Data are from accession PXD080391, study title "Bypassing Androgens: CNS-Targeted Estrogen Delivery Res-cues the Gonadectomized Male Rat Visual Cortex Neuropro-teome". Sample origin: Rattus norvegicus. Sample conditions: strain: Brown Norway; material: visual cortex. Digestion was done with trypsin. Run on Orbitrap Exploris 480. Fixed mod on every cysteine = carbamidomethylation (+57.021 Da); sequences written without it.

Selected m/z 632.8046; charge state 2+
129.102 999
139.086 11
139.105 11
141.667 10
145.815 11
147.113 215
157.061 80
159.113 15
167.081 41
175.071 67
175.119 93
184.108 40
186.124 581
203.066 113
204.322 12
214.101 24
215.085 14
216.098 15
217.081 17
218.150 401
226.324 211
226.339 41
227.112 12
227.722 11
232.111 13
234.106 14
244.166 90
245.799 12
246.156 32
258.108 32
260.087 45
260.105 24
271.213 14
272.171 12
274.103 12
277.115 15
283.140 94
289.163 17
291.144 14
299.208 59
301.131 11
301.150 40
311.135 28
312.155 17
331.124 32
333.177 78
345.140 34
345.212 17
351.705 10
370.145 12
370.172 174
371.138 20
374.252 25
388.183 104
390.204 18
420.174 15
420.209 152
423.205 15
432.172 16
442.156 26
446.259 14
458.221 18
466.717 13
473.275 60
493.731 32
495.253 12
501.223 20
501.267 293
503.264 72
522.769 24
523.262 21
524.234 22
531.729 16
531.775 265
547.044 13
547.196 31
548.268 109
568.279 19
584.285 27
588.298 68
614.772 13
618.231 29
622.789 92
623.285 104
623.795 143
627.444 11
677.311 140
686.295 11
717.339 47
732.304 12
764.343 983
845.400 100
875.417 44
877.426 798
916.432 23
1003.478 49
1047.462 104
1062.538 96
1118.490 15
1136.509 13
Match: SDGKISEQSDAK - 99%
Modifications: none
Formula: C50H85N15O23
Cleavages seen: 10 of 11
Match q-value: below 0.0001
Neutral mass: 1263.595 Da
Residues whose order the peaks leave open: S1-D2
What each peak is:
  147.11 y1
  218.15 y2
  333.18 y3
  420.21 y4
  548.27 y5
  677.31 y6
  764.34 y7
  877.43 y8
  503.26 y9++
  1062.54 y10
  531.78 y10++
  203.07 b2
  260.09 b3
  388.18 b4
  501.27 b5
  588.30 b6
  717.34 b7
  845.40 b8
  423.21 b8++
  466.72 b9++
  1047.46 b10
  524.23 b10++
  1118.49 b11
  129.10 y1-H2O
  522.77 y10-H2O++
  523.26 y10-NH3++
  370.17 b4-H2O
  175.07 a2
  473.28 a5
  623.80 prec-H2O++
  186.12 internal-GK
  216.10 internal-QS
  217.08 internal-SE
  258.11 internal-EQ
  274.10 internal-SDA
  299.21 internal-GKI
  301.15 internal-DGK
  331.12 internal-QSD
  345.14 internal-SEQ
  432.17 internal-SEQS